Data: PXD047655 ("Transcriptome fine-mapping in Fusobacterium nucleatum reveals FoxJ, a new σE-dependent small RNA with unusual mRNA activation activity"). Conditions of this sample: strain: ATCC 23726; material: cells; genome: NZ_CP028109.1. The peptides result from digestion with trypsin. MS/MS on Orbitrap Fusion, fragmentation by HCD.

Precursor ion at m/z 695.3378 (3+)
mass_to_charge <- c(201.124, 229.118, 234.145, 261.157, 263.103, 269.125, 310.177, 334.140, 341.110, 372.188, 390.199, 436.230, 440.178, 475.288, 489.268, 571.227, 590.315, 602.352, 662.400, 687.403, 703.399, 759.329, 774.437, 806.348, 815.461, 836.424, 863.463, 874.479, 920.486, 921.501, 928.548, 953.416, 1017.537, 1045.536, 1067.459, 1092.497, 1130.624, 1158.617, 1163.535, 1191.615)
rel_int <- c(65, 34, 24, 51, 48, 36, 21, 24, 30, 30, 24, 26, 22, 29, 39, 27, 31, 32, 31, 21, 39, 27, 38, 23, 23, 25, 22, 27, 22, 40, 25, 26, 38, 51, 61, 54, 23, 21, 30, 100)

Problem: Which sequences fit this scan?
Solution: LGYYHGDFNPGNFLVENK (99%)

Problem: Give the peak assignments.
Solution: 261.157 (y2), 269.125 (internal-NPG), 372.188 (y3-H2O), 390.199 (y3), 489.268 (y4), 602.352 (y5), 806.348 (b7), 863.463 (y7), 920.486 (y8), 953.416 (b8), 1017.537 (y9), 1067.459 (b9)

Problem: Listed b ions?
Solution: b7, b8 and b9.

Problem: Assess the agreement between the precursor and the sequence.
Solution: The expected m/z is 695.3339, making the error +5.6 ppm.

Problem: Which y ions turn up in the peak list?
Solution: y2, y3, y4, y5, y7, y8 and y9.

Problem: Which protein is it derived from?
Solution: Lipopolysaccharide biosynthesis protein (HMPREF0397_0554, D5RBG9), residues 147 to 164.